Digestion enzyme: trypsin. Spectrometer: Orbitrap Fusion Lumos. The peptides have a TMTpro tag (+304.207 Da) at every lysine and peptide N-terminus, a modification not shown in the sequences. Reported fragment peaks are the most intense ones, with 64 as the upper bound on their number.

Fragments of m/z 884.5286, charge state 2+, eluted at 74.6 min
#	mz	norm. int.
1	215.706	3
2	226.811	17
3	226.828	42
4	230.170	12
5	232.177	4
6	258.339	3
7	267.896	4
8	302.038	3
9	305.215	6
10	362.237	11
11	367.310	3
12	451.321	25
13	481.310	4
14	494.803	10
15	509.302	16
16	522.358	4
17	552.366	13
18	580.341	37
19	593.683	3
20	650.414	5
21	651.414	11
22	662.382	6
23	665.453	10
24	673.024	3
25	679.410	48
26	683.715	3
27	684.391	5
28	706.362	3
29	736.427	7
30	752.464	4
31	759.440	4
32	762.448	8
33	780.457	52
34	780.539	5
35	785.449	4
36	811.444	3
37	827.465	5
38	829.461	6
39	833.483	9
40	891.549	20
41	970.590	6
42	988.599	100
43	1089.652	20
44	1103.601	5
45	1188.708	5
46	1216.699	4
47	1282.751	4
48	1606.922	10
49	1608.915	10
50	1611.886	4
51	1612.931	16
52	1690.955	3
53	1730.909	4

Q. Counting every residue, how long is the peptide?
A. Its length is 11 residues.

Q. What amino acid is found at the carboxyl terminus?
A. K (lysine).

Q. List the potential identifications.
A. GFAVTPPELTK
Reliability: 0.99

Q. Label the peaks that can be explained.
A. 305.215 = intact tag; 362.237 = b1+; 451.321 = y1+; 481.310 = a2+; 494.803 = y6++; 509.302 = b2+; 552.366 = y2+; 580.341 = b3+; 651.414 = a4+; 665.453 = y3+; 679.410 = b4+; 752.464 = a5+; 762.448 = b5-H2O+; 780.457 = b5+; 891.549 = y5+; 970.590 = y6-H2O+; 988.599 = y6+; 1089.652 = y7+; 1103.601 = b8+; 1188.708 = y8+; 1216.699 = b9+

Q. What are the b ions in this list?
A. b1, b2, b3, b4, b5, b8 and b9.